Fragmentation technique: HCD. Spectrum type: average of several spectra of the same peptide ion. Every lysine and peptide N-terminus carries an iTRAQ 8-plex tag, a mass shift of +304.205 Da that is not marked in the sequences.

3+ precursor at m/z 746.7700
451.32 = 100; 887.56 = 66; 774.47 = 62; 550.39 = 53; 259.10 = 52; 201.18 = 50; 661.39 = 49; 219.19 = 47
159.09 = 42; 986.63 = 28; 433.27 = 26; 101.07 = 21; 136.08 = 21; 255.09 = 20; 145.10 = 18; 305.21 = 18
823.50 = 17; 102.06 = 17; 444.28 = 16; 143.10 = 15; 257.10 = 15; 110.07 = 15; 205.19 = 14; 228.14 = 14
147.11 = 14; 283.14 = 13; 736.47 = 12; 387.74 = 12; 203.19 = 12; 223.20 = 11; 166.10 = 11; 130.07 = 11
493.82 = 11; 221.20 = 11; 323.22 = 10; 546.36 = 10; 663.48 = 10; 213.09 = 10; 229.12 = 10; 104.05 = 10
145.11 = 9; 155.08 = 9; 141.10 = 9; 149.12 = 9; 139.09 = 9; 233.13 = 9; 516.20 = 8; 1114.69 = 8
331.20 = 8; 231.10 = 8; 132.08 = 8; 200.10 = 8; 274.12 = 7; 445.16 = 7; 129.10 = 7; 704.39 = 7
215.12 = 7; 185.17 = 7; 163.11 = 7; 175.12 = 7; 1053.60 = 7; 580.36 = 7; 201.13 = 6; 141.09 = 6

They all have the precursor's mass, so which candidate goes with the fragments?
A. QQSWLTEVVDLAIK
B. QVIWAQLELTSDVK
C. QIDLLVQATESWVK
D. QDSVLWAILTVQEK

Candidate C. The counts of b and y ions that match are 2 for A, 4 for B, 12 for C and 3 for D.

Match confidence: 99%
What each peak is:
- Imm-Q, 101.07
- Imm-E, 102.06
- Imm-W, 159.09
- internal QA, 200.10
- internal ID-CO, 201.13
- internal TE-H2O, 213.09
- internal VQ, 228.14
- internal ID, 229.12
- internal TE, 231.10
- internal SW, 274.12
- intact tag, 305.21
- b_1+, 433.27
- y_1+, 451.32
- b_2+, 546.36
- y_2+, 550.39
- b_3+, 661.39
- y_3+, 736.47
- b_4+, 774.47
- y_4+, 823.50
- b_5+, 887.56
- b_6+, 986.63
- y_6+, 1053.60
- b_7+, 1114.69